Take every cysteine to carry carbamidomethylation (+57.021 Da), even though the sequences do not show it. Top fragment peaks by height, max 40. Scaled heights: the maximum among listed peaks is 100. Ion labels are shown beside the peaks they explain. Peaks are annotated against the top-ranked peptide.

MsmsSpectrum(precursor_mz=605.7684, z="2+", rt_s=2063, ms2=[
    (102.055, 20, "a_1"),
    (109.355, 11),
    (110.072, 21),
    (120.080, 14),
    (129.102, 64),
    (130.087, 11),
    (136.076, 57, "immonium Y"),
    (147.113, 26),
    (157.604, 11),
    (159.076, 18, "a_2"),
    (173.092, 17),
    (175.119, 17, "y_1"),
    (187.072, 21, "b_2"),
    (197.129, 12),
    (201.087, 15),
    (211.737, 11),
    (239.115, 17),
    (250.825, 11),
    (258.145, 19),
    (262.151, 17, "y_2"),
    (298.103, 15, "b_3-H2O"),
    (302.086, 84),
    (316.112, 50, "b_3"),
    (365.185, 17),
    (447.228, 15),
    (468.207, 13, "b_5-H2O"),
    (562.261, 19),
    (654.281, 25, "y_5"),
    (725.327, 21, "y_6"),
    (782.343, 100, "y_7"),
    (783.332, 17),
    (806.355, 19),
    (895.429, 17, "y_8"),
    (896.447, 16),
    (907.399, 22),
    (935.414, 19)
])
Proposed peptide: EGEIGAYNDSR [99%]
Formula: C49H75N15O21 | Calculated monoisotopic mass: 1209.5262 Da | Precursor neutral mass: 1209.522 Da | Residues the ladder does not order: E1-G2, Y7-D9

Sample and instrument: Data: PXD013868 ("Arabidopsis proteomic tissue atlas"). Source organism: Arabidopsis thaliana. Conditions of this sample: strain: Columbia-0; genotype: wild type. Digest: trypsin. The fragmentation method was HCD, and the measurements were made on Q Exactive HF.